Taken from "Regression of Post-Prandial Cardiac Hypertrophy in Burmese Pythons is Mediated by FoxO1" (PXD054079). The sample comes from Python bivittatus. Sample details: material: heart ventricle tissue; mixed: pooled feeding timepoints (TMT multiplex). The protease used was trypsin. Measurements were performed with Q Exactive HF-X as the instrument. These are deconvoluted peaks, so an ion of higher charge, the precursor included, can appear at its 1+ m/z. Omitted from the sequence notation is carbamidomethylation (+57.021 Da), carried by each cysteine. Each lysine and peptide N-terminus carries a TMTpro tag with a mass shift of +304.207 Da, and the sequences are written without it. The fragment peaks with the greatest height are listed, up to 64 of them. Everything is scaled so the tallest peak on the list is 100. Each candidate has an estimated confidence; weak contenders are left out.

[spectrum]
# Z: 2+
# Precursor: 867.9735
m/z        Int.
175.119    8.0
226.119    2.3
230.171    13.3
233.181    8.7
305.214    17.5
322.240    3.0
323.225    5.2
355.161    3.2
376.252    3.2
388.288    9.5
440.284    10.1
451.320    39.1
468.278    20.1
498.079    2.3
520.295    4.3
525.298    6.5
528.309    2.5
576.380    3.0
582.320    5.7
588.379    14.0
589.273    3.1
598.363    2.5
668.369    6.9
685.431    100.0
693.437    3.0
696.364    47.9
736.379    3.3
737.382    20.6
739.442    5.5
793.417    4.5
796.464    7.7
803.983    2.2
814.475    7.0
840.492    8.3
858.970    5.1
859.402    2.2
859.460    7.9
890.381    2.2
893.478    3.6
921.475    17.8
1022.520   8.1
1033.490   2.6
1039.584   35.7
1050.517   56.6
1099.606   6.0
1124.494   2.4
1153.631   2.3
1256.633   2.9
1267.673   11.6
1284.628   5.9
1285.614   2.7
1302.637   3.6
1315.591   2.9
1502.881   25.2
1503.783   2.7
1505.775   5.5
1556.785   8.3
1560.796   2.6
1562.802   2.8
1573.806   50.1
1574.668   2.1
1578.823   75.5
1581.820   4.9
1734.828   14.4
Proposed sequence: YGGNPQEPHK, 99%
Elemental formula: C65[13C]14H121N17[15N]4O22; Calculated mass: 1733.9346 Da; Precursor mass error: -1.2 ppm; Explained intensity: 59%; Bonds covered: 9 of 9; Species: Python bivittatus; Observed mass: 1733.932 Da; Order not shown by the fragments: none
Interpreted peaks: 226.119 PQ internal | 305.214 tag ion | 355.161 PQE internal | 440.284 a1+ | 451.320 y1+ | 468.278 b1+ | 520.295 y6++ | 525.298 b2+ | 582.320 b3+ | 588.379 y2+ | 589.273 PQEPH internal | 668.369 a4+ | 685.431 y3+ | 696.364 b4+ | 793.417 b5+ | 796.464 y4-H2O+ | 814.475 y4+ | 858.970 precursor-H2O++ | 859.460 precursor-NH3++ | 893.478 a6+ | 921.475 b6+ | 1022.520 a7+ | 1033.490 b7-NH3+ | 1039.584 y6+ | 1050.517 b7+ | 1153.631 y7+ | 1256.633 a9+ | 1267.673 y9+ | 1284.628 b9+